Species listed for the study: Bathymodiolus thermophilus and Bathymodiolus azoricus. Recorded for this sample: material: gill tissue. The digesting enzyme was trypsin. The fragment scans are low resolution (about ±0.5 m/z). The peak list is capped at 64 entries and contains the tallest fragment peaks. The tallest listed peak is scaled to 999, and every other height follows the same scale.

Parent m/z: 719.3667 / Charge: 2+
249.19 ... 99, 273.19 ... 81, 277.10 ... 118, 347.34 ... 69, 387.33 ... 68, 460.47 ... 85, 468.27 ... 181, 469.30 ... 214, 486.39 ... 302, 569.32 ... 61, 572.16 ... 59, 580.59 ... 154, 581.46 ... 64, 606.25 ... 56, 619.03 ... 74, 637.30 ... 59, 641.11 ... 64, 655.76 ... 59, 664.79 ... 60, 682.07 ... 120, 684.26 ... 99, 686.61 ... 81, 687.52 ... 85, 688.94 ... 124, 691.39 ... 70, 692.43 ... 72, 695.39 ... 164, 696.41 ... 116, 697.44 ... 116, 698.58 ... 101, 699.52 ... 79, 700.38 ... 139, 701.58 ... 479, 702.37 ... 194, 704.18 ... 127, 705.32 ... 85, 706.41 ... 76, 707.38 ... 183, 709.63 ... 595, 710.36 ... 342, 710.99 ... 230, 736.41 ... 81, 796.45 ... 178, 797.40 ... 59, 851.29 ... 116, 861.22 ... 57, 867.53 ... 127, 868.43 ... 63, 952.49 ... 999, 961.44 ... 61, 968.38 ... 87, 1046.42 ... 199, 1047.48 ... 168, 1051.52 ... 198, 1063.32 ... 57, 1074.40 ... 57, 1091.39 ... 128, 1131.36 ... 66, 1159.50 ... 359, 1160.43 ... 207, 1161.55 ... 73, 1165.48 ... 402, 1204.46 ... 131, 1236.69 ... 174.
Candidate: NSANVTDFEILSK (high)
Mods: none; Formula: C62H100N16O23; Error: +2.9 ppm; Bonds covered: 9 of 12; Measured neutral mass: 1436.719 Da; Residues whose order the peaks leave open: N1-S2, F8-E9, S12-K13
Fragment annotation: 347.34 y3; 460.47 y4; 736.41 y6; 851.29 y7; 952.49 y8; 1051.52 y9; 1165.48 y10; 1236.69 y11; 619.03 y11++; 273.19 b3; 387.33 b4; 486.39 b5; 1091.39 b10; 1204.46 b11; 572.16 y5-NH3; 468.27 b5-H2O; 469.30 b5-NH3; 569.32 b6-H2O; 684.26 b7-H2O; 961.44 b9-NH3; 1074.40 b10-NH3; 710.36 parent-H2O++